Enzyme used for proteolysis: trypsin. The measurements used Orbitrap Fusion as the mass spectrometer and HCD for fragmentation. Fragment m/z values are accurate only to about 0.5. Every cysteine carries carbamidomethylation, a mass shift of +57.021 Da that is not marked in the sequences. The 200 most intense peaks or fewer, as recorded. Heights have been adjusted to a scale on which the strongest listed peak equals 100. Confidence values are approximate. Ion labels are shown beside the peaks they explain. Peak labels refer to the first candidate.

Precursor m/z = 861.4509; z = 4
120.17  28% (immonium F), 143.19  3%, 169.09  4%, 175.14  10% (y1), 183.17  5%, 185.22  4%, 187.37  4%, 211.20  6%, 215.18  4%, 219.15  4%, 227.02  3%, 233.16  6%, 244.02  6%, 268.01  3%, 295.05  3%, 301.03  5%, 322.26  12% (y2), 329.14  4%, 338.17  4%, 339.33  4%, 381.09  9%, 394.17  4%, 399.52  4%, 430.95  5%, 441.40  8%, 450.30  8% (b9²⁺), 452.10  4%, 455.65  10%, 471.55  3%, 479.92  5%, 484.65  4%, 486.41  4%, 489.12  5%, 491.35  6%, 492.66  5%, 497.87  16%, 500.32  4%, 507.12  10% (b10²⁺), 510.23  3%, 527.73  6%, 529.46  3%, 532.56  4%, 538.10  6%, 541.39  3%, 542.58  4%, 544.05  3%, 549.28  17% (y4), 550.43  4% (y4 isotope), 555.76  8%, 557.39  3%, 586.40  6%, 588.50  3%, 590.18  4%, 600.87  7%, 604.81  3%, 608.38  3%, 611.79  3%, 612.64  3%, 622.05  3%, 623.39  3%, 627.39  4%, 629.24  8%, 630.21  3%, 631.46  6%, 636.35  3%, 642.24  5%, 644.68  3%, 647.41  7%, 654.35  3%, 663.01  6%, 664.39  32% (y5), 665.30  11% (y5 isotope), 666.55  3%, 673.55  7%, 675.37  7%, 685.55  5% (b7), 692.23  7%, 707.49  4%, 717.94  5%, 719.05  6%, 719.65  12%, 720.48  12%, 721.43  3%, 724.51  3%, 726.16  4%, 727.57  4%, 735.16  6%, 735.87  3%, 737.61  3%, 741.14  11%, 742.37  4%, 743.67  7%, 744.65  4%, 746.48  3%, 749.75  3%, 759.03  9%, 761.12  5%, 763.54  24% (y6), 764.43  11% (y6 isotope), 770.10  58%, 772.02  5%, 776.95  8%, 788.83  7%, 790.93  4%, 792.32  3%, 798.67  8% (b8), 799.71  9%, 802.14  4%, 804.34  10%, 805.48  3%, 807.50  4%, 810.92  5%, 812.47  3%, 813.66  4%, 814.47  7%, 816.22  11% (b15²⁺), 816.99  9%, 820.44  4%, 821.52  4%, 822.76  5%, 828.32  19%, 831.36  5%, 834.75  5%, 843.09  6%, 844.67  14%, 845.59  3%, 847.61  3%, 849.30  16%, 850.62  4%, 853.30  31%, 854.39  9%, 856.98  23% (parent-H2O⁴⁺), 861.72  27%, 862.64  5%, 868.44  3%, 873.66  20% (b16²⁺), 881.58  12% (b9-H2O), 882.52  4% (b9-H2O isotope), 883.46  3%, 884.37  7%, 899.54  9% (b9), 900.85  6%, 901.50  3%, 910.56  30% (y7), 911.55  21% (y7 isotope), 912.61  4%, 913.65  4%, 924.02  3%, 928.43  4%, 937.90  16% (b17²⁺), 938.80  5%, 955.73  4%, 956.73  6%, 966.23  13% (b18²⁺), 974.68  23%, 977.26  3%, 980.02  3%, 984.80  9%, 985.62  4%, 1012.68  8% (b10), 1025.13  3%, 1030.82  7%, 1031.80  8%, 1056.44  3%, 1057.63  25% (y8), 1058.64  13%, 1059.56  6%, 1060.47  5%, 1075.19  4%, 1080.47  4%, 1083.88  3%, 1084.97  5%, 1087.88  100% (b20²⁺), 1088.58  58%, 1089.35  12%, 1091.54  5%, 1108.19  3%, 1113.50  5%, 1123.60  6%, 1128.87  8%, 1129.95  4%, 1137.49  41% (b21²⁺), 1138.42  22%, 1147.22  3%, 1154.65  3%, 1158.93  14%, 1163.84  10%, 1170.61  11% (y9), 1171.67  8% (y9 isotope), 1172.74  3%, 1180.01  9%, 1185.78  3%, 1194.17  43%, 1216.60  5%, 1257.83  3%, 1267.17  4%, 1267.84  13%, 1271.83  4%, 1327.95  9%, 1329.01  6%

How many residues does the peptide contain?
30 residues long.

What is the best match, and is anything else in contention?
SRVALTGLTIAEDFRDQGQDVLFFVDNIFR (prob. 99%)